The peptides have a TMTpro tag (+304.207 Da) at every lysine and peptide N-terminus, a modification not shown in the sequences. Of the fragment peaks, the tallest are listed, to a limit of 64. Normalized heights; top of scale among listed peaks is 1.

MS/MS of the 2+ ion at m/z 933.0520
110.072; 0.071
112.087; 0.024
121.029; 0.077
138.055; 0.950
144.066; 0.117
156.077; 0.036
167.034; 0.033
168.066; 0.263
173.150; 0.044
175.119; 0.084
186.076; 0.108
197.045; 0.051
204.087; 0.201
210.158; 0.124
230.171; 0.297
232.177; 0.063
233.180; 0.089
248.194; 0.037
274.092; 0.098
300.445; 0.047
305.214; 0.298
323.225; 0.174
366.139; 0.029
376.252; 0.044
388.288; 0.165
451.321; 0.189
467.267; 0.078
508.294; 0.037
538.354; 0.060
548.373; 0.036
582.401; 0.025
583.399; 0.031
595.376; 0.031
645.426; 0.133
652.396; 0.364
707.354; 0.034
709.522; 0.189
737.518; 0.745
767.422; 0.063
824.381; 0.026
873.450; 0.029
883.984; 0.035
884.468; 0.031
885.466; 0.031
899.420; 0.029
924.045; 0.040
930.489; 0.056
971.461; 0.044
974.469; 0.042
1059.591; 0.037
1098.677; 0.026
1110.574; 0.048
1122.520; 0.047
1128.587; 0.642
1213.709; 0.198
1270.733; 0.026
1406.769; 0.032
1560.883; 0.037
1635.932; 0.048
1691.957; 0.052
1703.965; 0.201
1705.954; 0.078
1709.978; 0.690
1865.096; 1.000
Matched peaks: y1 +K = 451.321, y2 +S = 538.354, y3 +G = 595.376, y4 +G = 652.396, y5 +D = 767.422, y6 +Y = 930.489, y8 +PT = 1128.587, b1 +K = 737.518, b4 +PTY = 1098.677, b5 +D = 1213.709, b6 +G = 1270.733, y8-H2O = 1110.574, a1 = 709.522, prec-H2O(2+) = 924.045, prec = 1865.096, whole tag = 305.214
Proposed peptides:
#1 KPTYDGGSK	99%
Monoisotopic mass: 1864.0876 Da
Mass error: +1.0 ppm
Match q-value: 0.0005
Source protein: Titin (TTN, Q8WZ42)
Position in protein: 23388-23396
Precursor neutral mass: 1864.089 Da
Order not fixed by the main ion series: P2-T3

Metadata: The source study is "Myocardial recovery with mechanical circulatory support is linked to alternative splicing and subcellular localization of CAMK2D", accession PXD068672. Species: Homo sapiens. Sample details: material: left ventricular myocardium. The proteins had been digested by trypsin. Source instrument: Q Exactive HF-X. These are deconvoluted peaks, so an ion of higher charge, the precursor included, can appear at its 1+ m/z.